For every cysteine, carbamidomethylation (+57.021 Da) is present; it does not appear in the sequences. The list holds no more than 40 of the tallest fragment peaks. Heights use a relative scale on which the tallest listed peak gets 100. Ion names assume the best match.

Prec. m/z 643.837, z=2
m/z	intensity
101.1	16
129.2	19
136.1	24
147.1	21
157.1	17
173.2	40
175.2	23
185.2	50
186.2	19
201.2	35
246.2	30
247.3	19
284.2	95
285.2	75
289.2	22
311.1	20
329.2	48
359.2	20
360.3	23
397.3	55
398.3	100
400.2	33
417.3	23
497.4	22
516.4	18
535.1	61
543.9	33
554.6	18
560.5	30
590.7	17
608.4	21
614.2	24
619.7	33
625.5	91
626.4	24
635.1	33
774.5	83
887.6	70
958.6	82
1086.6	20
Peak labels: y1+ +R (175.2), y2+ +N (289.2), y3+ +K (417.3), y4+ +V (516.4), y6+ +EE (774.5), y7+ +L (887.6), y8+ +A (958.6), y9+ +Q (1086.6), y9++ (543.9), y10++ +E (608.4), b2+ +AE (201.2), b3+ +Q (329.2), b4+ +A (400.2), y1-H2O+ (157.1), b3-H2O+ (311.1), a2+ (173.2), parent-H2O++ (635.1)
Peptide: AEQALEEVKNR (0.99)
PTMs: none
Calculated monoisotopic mass: 1285.6626 Da
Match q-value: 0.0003

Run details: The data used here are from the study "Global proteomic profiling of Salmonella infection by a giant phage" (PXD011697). The digestion used trypsin. What were the spectra measured on? Orbitrap Fusion Lumos. Fragments were measured at unit resolution, so match them within 0.5 m/z.